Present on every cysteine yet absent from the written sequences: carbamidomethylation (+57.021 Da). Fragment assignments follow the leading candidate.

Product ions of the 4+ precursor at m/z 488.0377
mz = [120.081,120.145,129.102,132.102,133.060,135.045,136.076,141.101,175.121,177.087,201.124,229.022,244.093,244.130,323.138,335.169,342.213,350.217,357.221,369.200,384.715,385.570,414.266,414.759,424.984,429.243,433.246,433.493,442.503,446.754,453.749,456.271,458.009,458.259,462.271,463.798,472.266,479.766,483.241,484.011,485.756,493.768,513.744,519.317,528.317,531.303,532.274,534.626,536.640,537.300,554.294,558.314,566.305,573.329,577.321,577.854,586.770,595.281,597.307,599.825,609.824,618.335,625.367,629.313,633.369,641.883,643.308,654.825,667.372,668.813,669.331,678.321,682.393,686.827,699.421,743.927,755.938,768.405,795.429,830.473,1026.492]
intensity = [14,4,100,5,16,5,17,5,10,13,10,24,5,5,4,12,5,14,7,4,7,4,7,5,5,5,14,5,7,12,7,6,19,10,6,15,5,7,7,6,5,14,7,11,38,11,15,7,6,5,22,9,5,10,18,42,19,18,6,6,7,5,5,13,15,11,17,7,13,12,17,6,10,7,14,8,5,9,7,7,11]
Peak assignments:
175.121: y1 +R
699.421: y6
350.217: y6^2
414.266: y7^2 +K
463.798: y8^2 +V
528.317: y9^2 +E
577.854: y10^2 +V
385.570: y10^3
641.883: y11^2 +Q
755.938: y13^2 +DL
536.640: y14^3 +P
342.213: b3 +KVN
554.294: b5 +PD
667.372: b6 +L
795.429: b7 +Q
682.393: y6-17
519.317: y9-18^2
633.369: y11-17^2
357.221: internal-SIR
Putative peptide: KVNPDLQVEVKPSIRAR (confidence 99%)
Chemical formula: C85H149N27O25; Calculated mass: 1948.1218 Da; Matched intensity: 28%; Source protein: Zinc finger RNA-binding protein (ZFR, Q96KR1); Location: 613-629; Taxon: Homo sapiens

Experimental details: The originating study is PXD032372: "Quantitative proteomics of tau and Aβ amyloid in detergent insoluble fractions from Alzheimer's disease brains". The sample was taken from Homo sapiens. Conditions of this sample: material: frontal cortex; clinical group: Alzheimer's disease. Cleavage enzyme: Lys-N. Setup: Orbitrap Eclipse, HCD.